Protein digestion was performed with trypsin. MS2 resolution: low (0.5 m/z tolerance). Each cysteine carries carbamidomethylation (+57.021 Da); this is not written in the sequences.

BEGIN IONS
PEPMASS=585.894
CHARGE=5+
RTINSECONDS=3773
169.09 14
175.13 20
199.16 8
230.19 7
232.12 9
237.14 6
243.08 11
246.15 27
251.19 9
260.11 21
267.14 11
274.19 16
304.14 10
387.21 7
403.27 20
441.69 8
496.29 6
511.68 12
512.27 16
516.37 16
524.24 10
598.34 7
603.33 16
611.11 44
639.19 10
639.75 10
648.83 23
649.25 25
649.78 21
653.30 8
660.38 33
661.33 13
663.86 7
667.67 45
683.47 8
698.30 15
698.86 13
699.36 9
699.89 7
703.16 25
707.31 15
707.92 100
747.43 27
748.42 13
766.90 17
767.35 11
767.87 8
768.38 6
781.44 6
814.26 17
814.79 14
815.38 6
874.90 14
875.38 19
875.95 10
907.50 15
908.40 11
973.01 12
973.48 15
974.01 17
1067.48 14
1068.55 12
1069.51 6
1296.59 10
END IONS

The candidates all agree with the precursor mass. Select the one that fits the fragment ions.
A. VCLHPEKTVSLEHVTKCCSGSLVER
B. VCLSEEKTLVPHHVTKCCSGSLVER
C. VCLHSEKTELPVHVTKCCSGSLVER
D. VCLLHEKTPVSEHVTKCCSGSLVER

Selected: D, VCLLHEKTPVSEHVTKCCSGSLVER.

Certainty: near certain
Labelled peaks: y_1 175.13; a_2 232.12; b_2 260.11; y_2 304.14; y_3 403.27; y_4 516.37; y_10++ 598.34; y_5 603.33; y_11++ 648.83; y_6 660.38; y_6 isotope 661.33; y_12++ 698.30; y_7 747.43; y_7 isotope 748.42; y_13++ 766.90; y_21+++ 814.26; y_15++ or b_23+++ 874.90; y_8 907.50; y_8 isotope 908.40; y_17++ 973.01; y_9 1067.48; y_9 isotope 1068.55; y_11 1296.59